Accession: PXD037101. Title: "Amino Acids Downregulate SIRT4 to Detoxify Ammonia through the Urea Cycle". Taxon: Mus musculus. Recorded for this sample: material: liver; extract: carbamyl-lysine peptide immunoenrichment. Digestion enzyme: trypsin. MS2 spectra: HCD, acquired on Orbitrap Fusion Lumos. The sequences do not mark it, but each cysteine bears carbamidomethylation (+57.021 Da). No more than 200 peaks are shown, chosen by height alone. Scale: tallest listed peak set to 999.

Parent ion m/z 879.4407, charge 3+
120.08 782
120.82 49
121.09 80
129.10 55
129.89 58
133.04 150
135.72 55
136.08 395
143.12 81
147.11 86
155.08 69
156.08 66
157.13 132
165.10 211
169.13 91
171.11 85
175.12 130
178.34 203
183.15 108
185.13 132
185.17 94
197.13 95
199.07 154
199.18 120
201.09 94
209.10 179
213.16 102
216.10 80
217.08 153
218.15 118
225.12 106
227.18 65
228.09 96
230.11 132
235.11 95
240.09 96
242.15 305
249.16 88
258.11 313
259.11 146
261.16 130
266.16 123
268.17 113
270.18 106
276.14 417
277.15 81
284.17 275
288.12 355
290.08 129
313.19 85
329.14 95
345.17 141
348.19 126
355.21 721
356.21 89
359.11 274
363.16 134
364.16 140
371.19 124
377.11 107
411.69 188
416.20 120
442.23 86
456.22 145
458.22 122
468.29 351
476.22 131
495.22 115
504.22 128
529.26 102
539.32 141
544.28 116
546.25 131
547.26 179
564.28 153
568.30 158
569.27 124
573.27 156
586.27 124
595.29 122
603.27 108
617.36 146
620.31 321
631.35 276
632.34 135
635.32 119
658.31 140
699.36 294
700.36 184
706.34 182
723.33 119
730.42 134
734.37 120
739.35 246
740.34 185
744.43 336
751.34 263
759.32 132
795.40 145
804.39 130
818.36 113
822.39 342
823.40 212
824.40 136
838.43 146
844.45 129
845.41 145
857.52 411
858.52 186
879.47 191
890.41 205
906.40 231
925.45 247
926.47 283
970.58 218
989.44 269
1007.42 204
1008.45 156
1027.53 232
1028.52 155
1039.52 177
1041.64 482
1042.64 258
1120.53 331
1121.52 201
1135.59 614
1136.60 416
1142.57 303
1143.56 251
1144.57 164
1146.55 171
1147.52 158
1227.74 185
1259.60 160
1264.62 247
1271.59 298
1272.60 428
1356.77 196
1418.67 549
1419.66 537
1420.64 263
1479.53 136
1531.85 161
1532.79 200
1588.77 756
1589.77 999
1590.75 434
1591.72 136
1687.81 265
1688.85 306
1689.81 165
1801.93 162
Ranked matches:
- VPAMMDGGFTLCESVAILLYLAHK	0.90
Mods: only the fixed ones; Calculated monoisotopic mass: 2635.3212 Da; Error: -7.9 ppm; Matched intensity: 22%; Organism: Mus musculus
Fragment matches:
mz,ion
120.08,imm. F
121.09,imm. F+i
129.10,y1-H2O
133.04,imm. C(cam)
136.08,imm. Y
147.11,y1
197.13,b2
266.16,y2-H2O
268.17,b3
284.17,y2
348.19,internal YLA
355.21,y3
356.21,y3+i
363.16,internal GGFT
468.29,y4
631.35,y5
744.43,y6
759.32,b8
857.52,y7
858.52,y7+i
1007.42,b10
1041.64,y9
1042.64,y9+i
1120.53,b11
1227.74,y11
1356.77,y12